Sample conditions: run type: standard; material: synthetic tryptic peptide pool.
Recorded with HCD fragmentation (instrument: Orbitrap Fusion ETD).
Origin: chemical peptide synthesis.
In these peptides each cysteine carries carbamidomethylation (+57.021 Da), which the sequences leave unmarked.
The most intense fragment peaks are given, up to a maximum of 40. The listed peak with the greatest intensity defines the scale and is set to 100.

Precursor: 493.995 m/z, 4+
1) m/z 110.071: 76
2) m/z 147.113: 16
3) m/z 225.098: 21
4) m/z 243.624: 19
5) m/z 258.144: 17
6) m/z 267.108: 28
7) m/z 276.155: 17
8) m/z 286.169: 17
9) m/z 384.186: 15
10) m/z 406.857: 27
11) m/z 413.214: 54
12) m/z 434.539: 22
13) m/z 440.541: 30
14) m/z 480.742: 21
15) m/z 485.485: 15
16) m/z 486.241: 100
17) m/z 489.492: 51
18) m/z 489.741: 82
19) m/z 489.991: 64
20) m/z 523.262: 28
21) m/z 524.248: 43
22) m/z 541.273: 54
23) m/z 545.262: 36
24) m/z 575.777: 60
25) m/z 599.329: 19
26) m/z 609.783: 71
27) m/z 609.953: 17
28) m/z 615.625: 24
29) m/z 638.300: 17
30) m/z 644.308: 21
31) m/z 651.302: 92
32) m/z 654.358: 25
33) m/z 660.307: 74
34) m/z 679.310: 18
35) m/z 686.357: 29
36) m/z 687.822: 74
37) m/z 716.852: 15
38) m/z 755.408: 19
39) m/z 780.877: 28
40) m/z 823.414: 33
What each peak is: 147.113 is y1, 276.155 is y2, 413.214 is y3, 541.273 is y4, 654.358 is y5, 755.408 is y6, 575.777 is y9(2+), 384.186 is y9(3+), 644.308 is y10(2+), 687.822 is y11(2+), 486.241 is b4, 243.624 is b4(2+), 599.329 is b5, 686.357 is b6, 823.414 is b7, 480.742 is b8(2+), 545.262 is b9(2+), 609.783 is b10(2+), 406.857 is b10(3+), 660.307 is b11(2+), 440.541 is b11(3+), 716.852 is b12(2+), 780.877 is b13(2+), 258.144 is y2-H2O, 523.262 is y4-H2O, 524.248 is y4-NH3, 679.310 is y11-NH3(2+), 651.302 is b11-H2O(2+), 489.492 is parent-H2O(4+), 489.741 is parent-NH3(4+), 225.098 is SH internal, 267.108 is HE internal, 110.071 is H immonium, 489.991 is parent-NH3(4+) M+1
Peptide: NRNTLSHHEETLQHEK
How sure: high, 99%
Elemental formula: C81H129N29O29
Monoisotopic mass: 1971.9511 Da
Cleavages seen: 12 of 15
Order taken from the database: N1-T4